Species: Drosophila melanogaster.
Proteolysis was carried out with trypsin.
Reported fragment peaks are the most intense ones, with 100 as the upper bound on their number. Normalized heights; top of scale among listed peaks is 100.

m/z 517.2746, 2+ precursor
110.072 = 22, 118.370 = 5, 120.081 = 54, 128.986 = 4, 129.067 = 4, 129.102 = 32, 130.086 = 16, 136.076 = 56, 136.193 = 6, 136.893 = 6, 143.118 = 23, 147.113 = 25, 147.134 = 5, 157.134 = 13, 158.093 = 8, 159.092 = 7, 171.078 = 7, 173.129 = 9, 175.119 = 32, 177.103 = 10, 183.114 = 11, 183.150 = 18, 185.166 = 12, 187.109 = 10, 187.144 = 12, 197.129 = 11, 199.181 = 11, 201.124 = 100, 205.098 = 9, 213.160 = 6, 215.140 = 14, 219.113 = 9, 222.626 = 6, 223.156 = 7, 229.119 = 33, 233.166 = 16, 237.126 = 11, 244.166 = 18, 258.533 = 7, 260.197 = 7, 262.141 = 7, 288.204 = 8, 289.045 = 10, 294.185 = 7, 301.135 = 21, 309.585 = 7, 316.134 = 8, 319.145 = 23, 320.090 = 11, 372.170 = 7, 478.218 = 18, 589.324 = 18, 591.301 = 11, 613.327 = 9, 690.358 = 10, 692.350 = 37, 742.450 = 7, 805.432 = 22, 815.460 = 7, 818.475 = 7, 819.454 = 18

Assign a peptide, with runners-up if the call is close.
DLLTLSEDK, high

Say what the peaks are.
mz,ion
201.124,a2
692.350,y6
229.119,b2
129.102,y1-H2O
147.113,y1
805.432,y7
478.218,y4
130.086,y1-NH3
591.301,y5
262.141,y2

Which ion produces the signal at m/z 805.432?
The peak at m/z 805.432 is y7: the last 7 residues (LTLSEDK), charge 1+.

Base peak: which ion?
The signal at m/z 201.124 is annotated a2: the first 2 residues (DL), charge 1+, minus CO.

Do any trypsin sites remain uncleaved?
No, none.